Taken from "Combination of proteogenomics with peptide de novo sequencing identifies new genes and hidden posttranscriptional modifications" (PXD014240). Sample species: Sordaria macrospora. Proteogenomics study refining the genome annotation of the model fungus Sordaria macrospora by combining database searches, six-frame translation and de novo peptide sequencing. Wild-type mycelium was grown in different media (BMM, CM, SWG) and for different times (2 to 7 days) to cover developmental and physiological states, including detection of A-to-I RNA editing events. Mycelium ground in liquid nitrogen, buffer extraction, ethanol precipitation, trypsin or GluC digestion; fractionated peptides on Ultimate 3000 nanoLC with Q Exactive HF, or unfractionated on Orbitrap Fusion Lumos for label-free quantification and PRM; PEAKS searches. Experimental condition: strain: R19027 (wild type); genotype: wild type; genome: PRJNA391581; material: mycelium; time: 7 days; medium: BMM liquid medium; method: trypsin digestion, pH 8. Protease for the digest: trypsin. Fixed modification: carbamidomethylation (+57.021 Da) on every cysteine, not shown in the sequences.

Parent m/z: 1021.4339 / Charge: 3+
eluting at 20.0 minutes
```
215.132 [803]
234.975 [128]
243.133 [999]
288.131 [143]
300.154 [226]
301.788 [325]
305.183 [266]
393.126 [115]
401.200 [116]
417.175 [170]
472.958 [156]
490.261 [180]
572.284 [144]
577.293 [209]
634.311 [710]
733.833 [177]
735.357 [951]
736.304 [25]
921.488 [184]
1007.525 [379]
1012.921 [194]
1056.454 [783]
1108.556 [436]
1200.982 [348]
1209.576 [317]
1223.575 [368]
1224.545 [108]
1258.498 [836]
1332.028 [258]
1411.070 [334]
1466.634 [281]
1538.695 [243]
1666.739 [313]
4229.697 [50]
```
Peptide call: IEGTFDCESNNEEANEDTSGKTGSGQGTK [90%]
Mods: only the fixed ones
Formula: C120H188N36O56S
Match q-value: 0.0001
Species: Sordaria macrospora
Precursor neutral mass: 3061.280 Da
Order not shown by the fragments: I1-E2, F5-E12, E13-A14, N15-E16, T18-K21, G25-Q26, G27-K29
Fragment assignments: 305.183 y3, 490.261 y5, 577.293 y6, 634.311 y7, 735.357 y8, 1108.556 y12, 1223.575 y13, 733.833 y15^2, 1666.739 y17, 243.133 b2, 300.154 b3, 401.200 b4